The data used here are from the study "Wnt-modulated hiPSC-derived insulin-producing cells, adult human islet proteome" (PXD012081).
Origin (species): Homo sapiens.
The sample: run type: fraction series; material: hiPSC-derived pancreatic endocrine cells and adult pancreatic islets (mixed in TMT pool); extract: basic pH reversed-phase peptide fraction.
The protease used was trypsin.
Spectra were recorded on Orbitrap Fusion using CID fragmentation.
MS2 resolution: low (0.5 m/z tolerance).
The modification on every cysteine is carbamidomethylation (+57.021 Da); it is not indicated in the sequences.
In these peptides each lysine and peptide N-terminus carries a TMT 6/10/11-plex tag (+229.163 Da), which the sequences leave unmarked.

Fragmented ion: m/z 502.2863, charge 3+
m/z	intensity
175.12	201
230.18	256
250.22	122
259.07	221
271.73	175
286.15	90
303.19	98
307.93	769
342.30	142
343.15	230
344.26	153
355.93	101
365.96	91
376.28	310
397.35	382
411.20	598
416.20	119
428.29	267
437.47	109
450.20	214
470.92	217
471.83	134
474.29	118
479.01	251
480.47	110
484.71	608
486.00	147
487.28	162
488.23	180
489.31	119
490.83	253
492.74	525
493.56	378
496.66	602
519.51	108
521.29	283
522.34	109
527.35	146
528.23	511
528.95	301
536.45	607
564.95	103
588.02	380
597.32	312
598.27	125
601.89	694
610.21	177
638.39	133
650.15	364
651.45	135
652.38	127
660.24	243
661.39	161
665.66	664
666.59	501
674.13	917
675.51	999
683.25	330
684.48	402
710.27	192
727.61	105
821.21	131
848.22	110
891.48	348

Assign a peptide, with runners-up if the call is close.
LRDLQEAFQR [firm]

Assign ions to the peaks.
175.12 y1, 250.22 b2^2, 286.15 y2-NH3, 303.19 y2, 307.93 b3^2, 343.15 b1, 428.29 b5^2, 450.20 y3, 492.74 b6^2, 496.66 precursor-H2O^3, 521.29 y4, 522.34 y4 M+1, 528.23 b7^2, 601.89 b8^2, 650.15 y5, 727.61 b4, 891.48 y7

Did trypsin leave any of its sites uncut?
1 in total, after R2.

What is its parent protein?
Charged multivesicular body protein 7 (CHMP7, Q8WUX9), residues 74 to 83.

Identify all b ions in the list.
b1, b2, b3, b4, b5, b6, b7 and b8.